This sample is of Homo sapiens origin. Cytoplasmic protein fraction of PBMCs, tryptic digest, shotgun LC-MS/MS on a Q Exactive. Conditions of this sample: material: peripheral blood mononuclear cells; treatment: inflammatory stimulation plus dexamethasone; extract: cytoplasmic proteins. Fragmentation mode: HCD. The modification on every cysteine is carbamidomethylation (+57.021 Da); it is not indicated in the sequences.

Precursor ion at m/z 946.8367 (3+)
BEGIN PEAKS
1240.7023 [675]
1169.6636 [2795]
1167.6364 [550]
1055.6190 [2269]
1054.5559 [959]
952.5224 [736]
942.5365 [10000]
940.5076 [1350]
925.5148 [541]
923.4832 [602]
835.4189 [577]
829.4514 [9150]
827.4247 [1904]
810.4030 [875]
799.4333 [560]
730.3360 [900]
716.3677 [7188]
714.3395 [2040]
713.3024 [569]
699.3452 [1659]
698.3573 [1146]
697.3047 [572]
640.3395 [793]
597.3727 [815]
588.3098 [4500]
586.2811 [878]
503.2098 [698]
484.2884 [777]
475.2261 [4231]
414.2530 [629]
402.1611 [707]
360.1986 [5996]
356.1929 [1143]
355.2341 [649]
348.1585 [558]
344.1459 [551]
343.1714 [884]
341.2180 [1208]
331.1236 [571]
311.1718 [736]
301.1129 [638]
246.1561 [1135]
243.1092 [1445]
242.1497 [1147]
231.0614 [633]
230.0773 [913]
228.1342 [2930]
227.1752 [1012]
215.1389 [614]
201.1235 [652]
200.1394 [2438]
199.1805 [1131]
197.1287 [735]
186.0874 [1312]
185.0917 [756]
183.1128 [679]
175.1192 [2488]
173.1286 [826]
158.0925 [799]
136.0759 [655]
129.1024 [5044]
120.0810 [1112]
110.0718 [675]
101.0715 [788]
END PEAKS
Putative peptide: DDLKNQILNLTTDNANILLQIDNAR
Conf.: confident
Mods: none | Formula: C120H204N36O43 | Theoretical neutral mass: 2837.4883 Da | Precursor error: -0.0 ppm | Bonds covered: 19 of 24 | Species: Homo sapiens | Precursor neutral mass: 2837.488 Da | Order not fixed by the main ion series: K4-N5, T11-N14
Fragment ions:
imm Q 101.07
y1-NH3 158.09
y1 175.12
internal NA 186.09
internal LT-H2O 197.13
internal IL-CO 199.18
internal LN-CO 200.14
internal LT 215.14
internal IL 227.18
internal LN 228.13
internal DN 230.08
b2 231.06
internal QI 242.15
internal NQ 243.11
y2 246.16
internal DNA 301.11
internal TDN 331.12
internal ILN 341.22
y3-NH3 343.17
b3 344.15
internal QIL 355.23
internal NQI 356.19
y3 360.20
internal TDNA 402.16
y4 475.23
internal LKNQ 484.29
b5 586.28
y5 588.31
y6-H2O 698.36
y6-NH3 699.35
b6 714.34
y6 716.37
a7 799.43
b7-NH3 810.40
b7 827.42
y7 829.45
b15++ 835.42
b8-NH3 923.48
y8-NH3 925.51
b8 940.51
y8 942.54
b9 1054.56
y9 1055.62
b10 1167.64
y10 1169.66
y11 1240.70